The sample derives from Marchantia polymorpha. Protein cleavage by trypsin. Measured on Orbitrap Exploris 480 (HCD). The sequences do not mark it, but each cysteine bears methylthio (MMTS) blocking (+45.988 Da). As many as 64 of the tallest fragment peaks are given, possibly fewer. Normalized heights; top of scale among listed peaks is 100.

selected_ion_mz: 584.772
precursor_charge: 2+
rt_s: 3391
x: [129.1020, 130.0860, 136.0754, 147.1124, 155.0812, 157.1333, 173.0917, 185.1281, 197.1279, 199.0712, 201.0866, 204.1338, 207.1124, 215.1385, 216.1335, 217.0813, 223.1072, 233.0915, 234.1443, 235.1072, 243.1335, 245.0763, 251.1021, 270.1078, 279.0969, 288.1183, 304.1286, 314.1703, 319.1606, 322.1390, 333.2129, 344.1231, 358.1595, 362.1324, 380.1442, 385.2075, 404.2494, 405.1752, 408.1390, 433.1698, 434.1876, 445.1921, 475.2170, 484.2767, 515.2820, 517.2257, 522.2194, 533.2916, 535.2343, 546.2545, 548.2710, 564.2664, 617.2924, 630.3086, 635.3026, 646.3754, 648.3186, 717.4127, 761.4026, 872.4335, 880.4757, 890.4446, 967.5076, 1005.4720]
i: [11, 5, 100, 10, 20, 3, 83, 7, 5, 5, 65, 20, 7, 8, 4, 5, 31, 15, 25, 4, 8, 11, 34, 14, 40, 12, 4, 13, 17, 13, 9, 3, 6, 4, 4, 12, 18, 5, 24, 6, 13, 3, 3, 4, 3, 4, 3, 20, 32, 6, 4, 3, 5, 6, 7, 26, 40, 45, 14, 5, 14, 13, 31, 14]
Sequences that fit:
1. YDEILTDDGK (prob. 0.99)
Formula: C50H77N11O21
Monoisotopic mass: 1167.5295 Da
Matched intensity: 41%
Backbone bonds with an ion: 9 of 9
Residues the ladder does not order: none
Labelled peaks:
129.1020 → y1-H2O+
130.0860 → y1-NH3+
136.0754 → imm. Y
147.1124 → y1+
204.1338 → y2+
251.1021 → a2+
279.0969 → b2+
319.1606 → y3+
358.1595 → int. DEI
380.1442 → a3+
408.1390 → b3+
434.1876 → y4+
445.1921 → int. LTDD
517.2257 → y5-H2O+
535.2343 → y5+
630.3086 → y6-H2O+
648.3186 → y6+
761.4026 → y7+
872.4335 → y8-H2O+
890.4446 → y8+
1005.4720 → y9+